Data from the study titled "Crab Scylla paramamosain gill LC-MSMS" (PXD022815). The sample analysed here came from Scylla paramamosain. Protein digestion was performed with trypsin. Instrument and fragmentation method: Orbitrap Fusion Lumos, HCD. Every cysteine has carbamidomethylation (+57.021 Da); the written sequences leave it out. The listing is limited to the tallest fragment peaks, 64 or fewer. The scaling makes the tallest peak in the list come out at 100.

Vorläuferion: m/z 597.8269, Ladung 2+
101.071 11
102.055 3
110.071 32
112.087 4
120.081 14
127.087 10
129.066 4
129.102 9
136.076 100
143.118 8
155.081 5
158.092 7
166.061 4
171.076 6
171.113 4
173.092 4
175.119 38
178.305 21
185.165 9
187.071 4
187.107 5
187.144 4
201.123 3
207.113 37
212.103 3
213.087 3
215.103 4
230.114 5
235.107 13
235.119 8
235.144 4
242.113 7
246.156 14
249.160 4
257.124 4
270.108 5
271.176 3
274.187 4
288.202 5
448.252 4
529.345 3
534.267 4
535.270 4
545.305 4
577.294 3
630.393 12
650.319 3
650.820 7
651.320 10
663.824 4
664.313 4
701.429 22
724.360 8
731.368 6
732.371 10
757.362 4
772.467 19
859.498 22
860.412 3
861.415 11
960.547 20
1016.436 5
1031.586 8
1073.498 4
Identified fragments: y1 +R = 175.119; y2 +L = 288.202; y4 +QI = 529.345; y5 +T = 630.393; y6 +A = 701.429; y7 +A = 772.467; y8 +S = 859.498; y9 +T = 960.547; y10 +A = 1031.586; b2 +YA = 235.107; y1-NH3 = 158.092; y2-NH3 = 271.176; a2 = 207.113; int AT-H2O = 155.081; int AT = 173.092; int TQ-H2O = 212.103; int TQ = 230.114; imm. Q = 101.071; imm. R-NH3 = 112.087; imm. Y = 136.076
Interpretation: YATSAATQILR
Confidence in the match: high
Monoisotopic mass: 1193.6404 Da
Bonds covered: 9 of 10
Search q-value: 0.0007
Neutral mass: 1193.639 Da
Stretches of unproven order: Q8-I9